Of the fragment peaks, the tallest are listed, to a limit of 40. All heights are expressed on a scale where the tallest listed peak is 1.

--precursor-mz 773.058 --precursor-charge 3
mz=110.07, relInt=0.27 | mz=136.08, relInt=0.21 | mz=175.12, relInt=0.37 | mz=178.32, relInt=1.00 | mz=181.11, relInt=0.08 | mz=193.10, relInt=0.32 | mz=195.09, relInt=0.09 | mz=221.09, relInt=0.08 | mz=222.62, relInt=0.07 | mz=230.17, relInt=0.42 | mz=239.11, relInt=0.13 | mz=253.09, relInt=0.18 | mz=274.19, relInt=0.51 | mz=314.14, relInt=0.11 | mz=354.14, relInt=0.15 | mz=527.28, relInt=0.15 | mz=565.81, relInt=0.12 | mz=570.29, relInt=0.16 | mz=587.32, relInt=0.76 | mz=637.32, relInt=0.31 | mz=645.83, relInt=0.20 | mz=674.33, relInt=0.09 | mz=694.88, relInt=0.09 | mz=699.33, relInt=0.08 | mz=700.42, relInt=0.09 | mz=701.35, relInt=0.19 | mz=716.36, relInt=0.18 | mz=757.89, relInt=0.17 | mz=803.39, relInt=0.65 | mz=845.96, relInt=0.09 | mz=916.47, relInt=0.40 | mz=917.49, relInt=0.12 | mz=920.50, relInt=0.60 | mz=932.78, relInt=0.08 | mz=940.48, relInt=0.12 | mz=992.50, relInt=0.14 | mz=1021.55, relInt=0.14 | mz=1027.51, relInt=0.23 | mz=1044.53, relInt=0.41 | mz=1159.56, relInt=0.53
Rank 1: GYLNK(tmt)DTHDQLSEPSEVR (secure)
Chemical formula: C96[13C]4H158N27[15N]O35
Explained intensity: 77%
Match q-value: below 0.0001
Source protein: Plectin (PLEC, Q15149)
Protein positions: 3964-3981
Taxon: Homo sapiens
Precursor neutral mass: 2316.152 Da
Residues whose order the peaks leave open: G1-Y2, N4-D6, P14-E16
Labelled peaks:
* 587.32 = y5
* 803.39 = y7
* 920.50 = b6
* 1159.56 = y10
* 274.19 = y2
* 230.17 = tag ion
* 1044.53 = y9
* 916.47 = y8
* 175.12 = y1
* 193.10 = a2
* 637.32 = b9²⁺
* 110.07 = imm(H)
* 1027.51 = y9-NH3
* 136.08 = imm(Y)
* 701.35 = b10²⁺
* 716.36 = y6
* 253.09 = int HD
* 757.89 = b11²⁺
* 570.29 = y5-NH3
* 354.14 = int DTH
* 1021.55 = b7
* 992.50 = y15²⁺
* 239.11 = int TH
* 314.14 = int SEP
* 700.42 = int LNK(tmt)D
* 221.09 = b2
* 699.33 = y12²⁺

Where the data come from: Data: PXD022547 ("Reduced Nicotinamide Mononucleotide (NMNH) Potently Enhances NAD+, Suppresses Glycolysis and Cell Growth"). Origin (species): Homo sapiens. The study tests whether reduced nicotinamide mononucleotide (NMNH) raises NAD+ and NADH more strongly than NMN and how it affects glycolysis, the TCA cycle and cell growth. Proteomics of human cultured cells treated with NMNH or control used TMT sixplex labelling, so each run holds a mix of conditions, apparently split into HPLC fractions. Sample conditions: material: cultured cells. Digest: trypsin. Instrument used: Orbitrap Fusion Lumos. Fragmentation used: HCD.